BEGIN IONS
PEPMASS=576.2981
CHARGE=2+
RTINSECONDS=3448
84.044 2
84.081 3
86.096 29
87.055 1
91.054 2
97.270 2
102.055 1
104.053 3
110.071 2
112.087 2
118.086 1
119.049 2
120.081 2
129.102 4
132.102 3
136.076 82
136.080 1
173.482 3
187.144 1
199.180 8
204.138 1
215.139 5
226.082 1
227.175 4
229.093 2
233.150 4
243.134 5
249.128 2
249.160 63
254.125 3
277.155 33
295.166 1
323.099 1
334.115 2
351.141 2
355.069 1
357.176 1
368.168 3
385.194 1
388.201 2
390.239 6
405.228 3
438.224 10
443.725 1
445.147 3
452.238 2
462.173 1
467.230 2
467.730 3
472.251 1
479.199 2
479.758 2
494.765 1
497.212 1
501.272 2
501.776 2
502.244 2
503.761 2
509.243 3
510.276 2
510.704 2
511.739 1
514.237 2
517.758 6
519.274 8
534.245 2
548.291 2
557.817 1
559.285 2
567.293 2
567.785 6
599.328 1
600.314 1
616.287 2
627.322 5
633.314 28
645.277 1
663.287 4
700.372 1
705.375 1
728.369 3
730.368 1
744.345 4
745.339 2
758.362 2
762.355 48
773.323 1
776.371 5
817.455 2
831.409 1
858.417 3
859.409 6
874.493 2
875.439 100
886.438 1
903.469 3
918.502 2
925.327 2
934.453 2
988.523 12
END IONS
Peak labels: 118.09 y1 +V, 249.13 y2 +M, 405.23 y3 +R, 762.36 y6 +ENN, 875.44 y7 +L, 438.22 y7²⁺, 988.52 y8 +L, 494.77 y8²⁺, 277.16 b2 +YL, 390.24 b3 +L, 903.47 b7, 452.24 b7²⁺, 517.76 b8²⁺ +M, 388.20 y3-NH3, 502.24 y4-NH3, 744.35 y6-H2O, 858.42 y7-NH3, 501.27 b4-H2O, 886.44 b7-NH3, 443.73 b7-NH3²⁺, 509.24 b8-NH3²⁺, 249.16 a2, 567.29 parent-H2O²⁺, 567.79 parent-NH3²⁺, 199.18 internal LL-CO, 215.14 internal LE-CO, 227.18 internal LL, 229.09 internal NN, 243.13 internal LE, 357.18 internal LEN, 385.19 internal NNR, 514.24 internal ENNR, 84.04 E-H2O immonium, 86.10 L/I immonium, 87.06 N immonium, 102.06 E immonium, 104.05 M immonium, 112.09 R-NH3 immonium, 136.08 Y immonium
Peptide candidates:
#1 YLLENNRMV (0.99)
PTMs: none | Chemical formula: C50H82N14O15S | Mass error: +1.0 ppm | Share of listed intensity explained: 74% | Backbone bonds with an ion: 6 of 8 | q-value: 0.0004 | Taxon: Homo sapiens | Measured neutral mass: 1150.582 Da | Residues the ladder does not order: E4-N6
Looks chimeric with: RSLDQQMYL (2+, m/z 577.29): 132.10 y1, 295.17 y2, 472.25 b4, 600.31 b5, 728.37 b6, 859.41 b7

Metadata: The sample was obtained from Homo sapiens. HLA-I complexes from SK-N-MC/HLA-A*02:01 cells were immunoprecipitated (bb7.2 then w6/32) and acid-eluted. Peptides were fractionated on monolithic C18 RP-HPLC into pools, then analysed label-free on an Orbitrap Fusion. The sample: run type: fraction series; strain: SK-N-MC expressing HLA-A*02:01; material: cells; health: Ewing sarcoma; treatment: interferon gamma; dose: 100 IU/mL; time: 24 h; extract: HLA class I peptides (bb7.2 immunoprecipitation); fraction: 10. Protease treatment was omitted before the peptides were measured. The instrument was Orbitrap Fusion, and the fragmentation method was HCD.